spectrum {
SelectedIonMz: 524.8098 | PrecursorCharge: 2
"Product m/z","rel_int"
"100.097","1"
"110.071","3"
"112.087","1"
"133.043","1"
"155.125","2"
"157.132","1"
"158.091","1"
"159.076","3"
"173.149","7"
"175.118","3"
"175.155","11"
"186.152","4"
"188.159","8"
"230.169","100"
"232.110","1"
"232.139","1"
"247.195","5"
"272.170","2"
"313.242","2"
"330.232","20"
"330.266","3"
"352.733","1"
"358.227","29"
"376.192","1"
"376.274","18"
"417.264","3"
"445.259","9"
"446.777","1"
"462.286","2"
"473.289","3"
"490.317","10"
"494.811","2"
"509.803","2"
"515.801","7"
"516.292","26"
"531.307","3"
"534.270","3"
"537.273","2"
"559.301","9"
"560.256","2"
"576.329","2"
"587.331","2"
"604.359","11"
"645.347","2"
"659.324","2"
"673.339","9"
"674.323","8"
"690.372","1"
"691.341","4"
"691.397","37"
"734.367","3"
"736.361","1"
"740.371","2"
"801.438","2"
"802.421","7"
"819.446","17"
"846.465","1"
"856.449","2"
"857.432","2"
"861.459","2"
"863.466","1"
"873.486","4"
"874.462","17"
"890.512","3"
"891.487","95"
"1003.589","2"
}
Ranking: {"[TMT6plex]-QSGGGGK[TMT6plex]": "80%"}
Neutral mass: 1047.605 Da
Interpreted peaks: 230.169 intact tag, 330.232 a1, 358.227 b1, 376.274 y1, 417.264 a2, 445.259 b2, 473.289 y3-NH3, 490.317 y3, 515.801 prec-H2O 2+, 516.292 prec-NH3 2+, 531.307 a4, 559.301 b4, 587.331 y5-NH3, 604.359 y5, 645.347 a6, 673.339 b6, 691.397 y6

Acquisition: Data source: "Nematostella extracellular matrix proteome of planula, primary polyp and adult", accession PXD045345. Sample source (organism): Nematostella vectensis. Conditions of this sample: material: decellularized mesoglea (extracellular matrix). Protein digestion was performed with trypsin. Instrument | Q Exactive.